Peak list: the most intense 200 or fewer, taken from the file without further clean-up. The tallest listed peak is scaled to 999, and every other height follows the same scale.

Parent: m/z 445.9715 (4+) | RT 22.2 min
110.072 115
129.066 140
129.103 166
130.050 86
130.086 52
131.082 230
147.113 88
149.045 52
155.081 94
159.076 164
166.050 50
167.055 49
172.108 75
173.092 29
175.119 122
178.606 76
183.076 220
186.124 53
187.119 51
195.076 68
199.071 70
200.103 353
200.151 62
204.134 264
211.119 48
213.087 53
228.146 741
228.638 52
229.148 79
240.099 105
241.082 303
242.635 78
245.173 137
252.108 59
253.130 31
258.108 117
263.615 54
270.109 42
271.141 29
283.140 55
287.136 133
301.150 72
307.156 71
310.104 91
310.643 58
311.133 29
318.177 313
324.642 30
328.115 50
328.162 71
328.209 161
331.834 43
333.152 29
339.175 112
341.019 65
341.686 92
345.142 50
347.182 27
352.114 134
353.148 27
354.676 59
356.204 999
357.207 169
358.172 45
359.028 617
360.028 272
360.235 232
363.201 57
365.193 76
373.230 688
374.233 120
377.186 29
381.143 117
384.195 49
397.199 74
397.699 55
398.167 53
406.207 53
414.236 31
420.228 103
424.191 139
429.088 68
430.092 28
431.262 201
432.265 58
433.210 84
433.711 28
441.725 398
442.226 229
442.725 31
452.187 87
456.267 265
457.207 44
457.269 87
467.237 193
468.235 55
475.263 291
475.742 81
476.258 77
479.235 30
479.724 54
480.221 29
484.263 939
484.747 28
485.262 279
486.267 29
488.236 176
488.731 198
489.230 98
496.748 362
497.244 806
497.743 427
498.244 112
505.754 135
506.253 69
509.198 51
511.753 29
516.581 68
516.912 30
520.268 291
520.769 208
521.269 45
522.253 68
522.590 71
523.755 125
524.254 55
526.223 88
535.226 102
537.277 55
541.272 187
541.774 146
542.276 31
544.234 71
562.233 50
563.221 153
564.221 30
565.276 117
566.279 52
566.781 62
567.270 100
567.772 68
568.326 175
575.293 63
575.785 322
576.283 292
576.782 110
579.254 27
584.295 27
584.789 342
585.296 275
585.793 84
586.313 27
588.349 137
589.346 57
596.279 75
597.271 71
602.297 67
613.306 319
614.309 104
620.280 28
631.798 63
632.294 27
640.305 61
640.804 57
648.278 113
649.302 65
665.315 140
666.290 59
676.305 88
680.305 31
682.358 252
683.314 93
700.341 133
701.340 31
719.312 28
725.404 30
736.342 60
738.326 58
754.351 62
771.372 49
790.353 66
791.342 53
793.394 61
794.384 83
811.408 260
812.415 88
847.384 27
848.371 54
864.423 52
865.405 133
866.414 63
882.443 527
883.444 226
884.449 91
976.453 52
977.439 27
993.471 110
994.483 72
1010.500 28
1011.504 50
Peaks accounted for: [(147.113, "y1+ +K"), (204.134, "y2+ +G"), (318.177, "y3+ +N"), (431.262, "y4+ +L"), (568.326, "y5+ +H"), (682.358, "y6+ +N"), (341.686, "y6++"), (811.408, "y7+ +E"), (406.207, "y7++"), (271.141, "y7+++"), (882.443, "y8+ +A"), (441.725, "y8++"), (1010.500, "y9+ +Q"), (505.754, "y9++"), (541.272, "y10++ +A"), (584.789, "y11++ +S"), (433.210, "y12+++ +E"), (228.146, "b2+ +RA"), (356.204, "b3+ +Q"), (178.606, "b3++"), (484.263, "b4+ +Q"), (242.635, "b4++"), (613.306, "b5+ +E"), (307.156, "b5++"), (700.341, "b6+ +S"), (771.372, "b7+ +A"), (129.103, "y1-H2O+"), (130.086, "y1-NH3+"), (186.124, "y2-H2O+"), (301.150, "y3-NH3+"), (414.236, "y4-NH3+"), (793.394, "y7-H2O+"), (794.384, "y7-NH3+"), (397.199, "y7-H2O++"), (993.471, "y9-NH3+"), (496.748, "y9-H2O++"), (497.244, "y9-NH3++"), (575.785, "y11-H2O++"), (640.305, "y12-H2O++"), (211.119, "b2-NH3+"), (339.175, "b3-NH3+"), (467.237, "b4-NH3+"), (596.279, "b5-NH3+"), (683.314, "b6-NH3+"), (754.351, "b7-NH3+"), (377.186, "b7-H2O++"), (200.151, "a2+"), (328.209, "a3+"), (456.267, "a4+"), (131.082, "SA-CO internal"), (159.076, "SA internal"), (172.108, "AQ-CO internal"), (200.103, "AQ internal"), (240.099, "QE-H2O internal"), (252.108, "NH internal"), (258.108, "QE internal"), (287.136, "SAQ internal"), (328.162, "AQQ internal"), (345.142, "QES internal"), (358.172, "SAQA internal"), (365.193, "NHL internal"), (452.187, "AENH internal"), (457.207, "AQQE internal"), (479.235, "NHLN internal"), (110.072, "H immonium"), (229.148, "b2+ 13C"), (357.207, "b3+ 13C"), (397.699, "y7-H2O++ 13C"), (432.265, "y4+ 13C"), (442.226, "y8++ 13C"), (442.725, "y8++ 13C2"), (457.269, "a4+ 13C"), (485.262, "b4+ 13C"), (486.267, "b4+ 13C2"), (497.743, "y9-NH3++ 13C"), (498.244, "y9-NH3++ 13C2"), (506.253, "y9++ 13C"), (541.774, "y10++ 13C"), (542.276, "y10++ 13C2"), (576.283, "y11-H2O++ 13C"), (576.782, "y11-H2O++ 13C2"), (585.296, "y11++ 13C"), (585.793, "y11++ 13C2"), (614.309, "b5+ 13C"), (640.804, "y12-H2O++ 13C"), (701.340, "b6+ 13C"), (812.415, "y7+ 13C"), (883.444, "y8+ 13C"), (884.449, "y8+ 13C2")]
Proposed peptides:
#1 RAQQESAQAENHLNGK, 99%
Error: -2.4 ppm
Matched intensity: 60%
From protein: Intraflagellar transport protein 43 homolog (IFT43, Q96FT9)
Location: 25-40
Taxon: Homo sapiens
Neutral mass: 1779.857 Da
Order not fixed by the main ion series: R1-A2

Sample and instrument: The sample was obtained from Homo sapiens. enzyme=trypsin. The fragmentation method was HCD.